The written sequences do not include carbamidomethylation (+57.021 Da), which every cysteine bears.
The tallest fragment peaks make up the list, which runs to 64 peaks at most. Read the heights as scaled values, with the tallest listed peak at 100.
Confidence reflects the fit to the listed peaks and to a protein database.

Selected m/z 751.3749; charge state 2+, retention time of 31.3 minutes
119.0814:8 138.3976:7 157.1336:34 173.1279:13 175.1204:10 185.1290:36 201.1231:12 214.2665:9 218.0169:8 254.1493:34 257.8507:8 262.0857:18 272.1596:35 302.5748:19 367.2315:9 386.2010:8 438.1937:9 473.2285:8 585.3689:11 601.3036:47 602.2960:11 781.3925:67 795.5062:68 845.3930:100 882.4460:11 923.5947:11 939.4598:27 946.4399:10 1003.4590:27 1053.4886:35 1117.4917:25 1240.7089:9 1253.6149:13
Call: ALSLNGTPM[Oxidation]PNTNR (confidence 99%)
Theoretical neutral mass: 1500.7355 Da | Explained intensity: 68% | Protein match: RRM domain-containing protein (ASPBRDRAFT_137633, A0A1L9U4K3) | Location: 124-137
Fragment matches:
157.1336,a2
173.1279,int LS-CO
175.1204,y1
185.1290,b2
201.1231,int LS
254.1493,b3-H2O
272.1596,b3
367.2315,b4-H2O
386.2010,int LNGT
601.3036,y5
781.3925,y7-CH4SO
845.3930,y7
882.4460,y8-CH4SO
939.4598,y9-CH4SO
946.4399,y8
1003.4590,y9
1117.4917,y10
1253.6149,y12-CH4SO

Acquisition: The origin of the sample is Aspergillus brasiliensis CBS 101740. Sample conditions: strain: CBS 101740; material: conidia; treatment: pulsed light; dose: 1.24 J/cm2. Digest: trypsin. Instrument of acquisition: Q Exactive HF.